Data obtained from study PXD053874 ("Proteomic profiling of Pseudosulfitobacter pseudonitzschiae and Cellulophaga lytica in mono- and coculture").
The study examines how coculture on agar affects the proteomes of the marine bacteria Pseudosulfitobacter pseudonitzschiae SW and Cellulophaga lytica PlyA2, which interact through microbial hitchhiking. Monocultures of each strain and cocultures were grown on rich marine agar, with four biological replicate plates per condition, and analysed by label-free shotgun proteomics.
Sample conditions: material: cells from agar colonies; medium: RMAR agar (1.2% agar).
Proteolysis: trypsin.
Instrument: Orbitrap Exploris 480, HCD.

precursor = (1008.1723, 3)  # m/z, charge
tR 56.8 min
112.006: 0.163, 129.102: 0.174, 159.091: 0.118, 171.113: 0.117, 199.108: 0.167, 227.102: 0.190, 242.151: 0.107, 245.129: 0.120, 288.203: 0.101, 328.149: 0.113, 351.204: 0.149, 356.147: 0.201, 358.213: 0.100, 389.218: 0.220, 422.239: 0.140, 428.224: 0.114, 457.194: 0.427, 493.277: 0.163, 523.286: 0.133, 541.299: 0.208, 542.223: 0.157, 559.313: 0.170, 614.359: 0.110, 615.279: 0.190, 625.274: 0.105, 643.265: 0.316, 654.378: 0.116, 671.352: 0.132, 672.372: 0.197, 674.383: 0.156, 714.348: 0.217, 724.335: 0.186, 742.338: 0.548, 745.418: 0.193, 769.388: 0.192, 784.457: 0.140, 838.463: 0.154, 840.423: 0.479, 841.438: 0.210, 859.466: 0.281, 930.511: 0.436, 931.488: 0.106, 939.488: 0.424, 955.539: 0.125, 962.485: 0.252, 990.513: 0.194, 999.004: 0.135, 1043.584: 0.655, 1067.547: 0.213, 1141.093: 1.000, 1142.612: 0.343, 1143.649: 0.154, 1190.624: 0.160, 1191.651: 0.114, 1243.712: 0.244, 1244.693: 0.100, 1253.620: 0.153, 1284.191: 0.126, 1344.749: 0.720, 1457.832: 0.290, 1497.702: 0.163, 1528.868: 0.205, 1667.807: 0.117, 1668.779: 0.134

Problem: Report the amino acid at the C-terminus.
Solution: Lysine, i.e. K.

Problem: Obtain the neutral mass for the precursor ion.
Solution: Computed: 3021.495 Da. Method: (m/z − 1.00728) × 3.

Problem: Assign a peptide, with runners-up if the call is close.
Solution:
#1 TPEEWVPFIKQGIEDWQVAFEAAGFK (secure, 99%)

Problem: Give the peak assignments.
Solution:
ion	m/z
y20²⁺	1141.093
b6	742.338
y8	840.423
b4	457.194
y9	939.488
b5	643.265
y17²⁺	962.485
a6	714.348
y10	1067.547
PEE internal	356.147
y7	769.388
a5	615.279
PE internal	227.102
b6-H2O	724.335
y1-H2O	129.102
b2	199.108
y13	1497.702
y5	493.277
y21²⁺	1190.624
PEEW internal	542.223
y11	1253.620
y3	351.204
y4	422.239
PF internal	245.129
Imm-W	159.091
y15	1667.807
a2	171.113
b3	328.149
b5-H2O	625.274
PFI internal	358.213

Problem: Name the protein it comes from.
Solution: Zinc-dependent metalloprotease (Celly_0681, F0RBB3, Cellulophaga lytica), residues 324 to 349.

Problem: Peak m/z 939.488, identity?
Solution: The signal at m/z 939.488 is annotated y9: the last 9 residues (VAFEAAGFK), charge 1+.